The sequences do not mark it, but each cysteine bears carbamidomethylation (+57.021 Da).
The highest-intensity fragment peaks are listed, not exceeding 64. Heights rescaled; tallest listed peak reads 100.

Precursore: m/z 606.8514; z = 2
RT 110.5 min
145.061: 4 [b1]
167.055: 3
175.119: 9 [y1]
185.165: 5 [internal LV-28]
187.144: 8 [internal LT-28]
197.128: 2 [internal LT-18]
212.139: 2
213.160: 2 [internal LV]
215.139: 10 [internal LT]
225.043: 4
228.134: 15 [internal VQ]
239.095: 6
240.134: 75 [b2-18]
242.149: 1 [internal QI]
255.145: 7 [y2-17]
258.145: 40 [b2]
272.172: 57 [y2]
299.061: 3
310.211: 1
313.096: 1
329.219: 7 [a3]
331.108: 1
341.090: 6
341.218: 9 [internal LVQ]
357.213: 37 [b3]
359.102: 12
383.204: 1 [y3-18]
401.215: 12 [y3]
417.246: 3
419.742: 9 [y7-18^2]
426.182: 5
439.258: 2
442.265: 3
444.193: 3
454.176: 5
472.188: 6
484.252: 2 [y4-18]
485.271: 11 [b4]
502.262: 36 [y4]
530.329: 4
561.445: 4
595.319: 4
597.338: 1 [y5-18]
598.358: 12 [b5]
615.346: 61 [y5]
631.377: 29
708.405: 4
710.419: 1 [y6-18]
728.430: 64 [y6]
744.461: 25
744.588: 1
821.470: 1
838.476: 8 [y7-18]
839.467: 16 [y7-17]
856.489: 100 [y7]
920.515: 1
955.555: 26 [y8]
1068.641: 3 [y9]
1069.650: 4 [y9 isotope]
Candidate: [Carbamyl]-TLVQILTEPR
Assignment confidence: 99%
Modifications: carbamylation on the N-terminus
Monoisotopic mass: 1211.6874 Da
Species: Homo sapiens
Neutral mass: 1211.688 Da
Stretches of unproven order: none

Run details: Biological source: Homo sapiens. enzyme=trypsin. Fragmentation | HCD.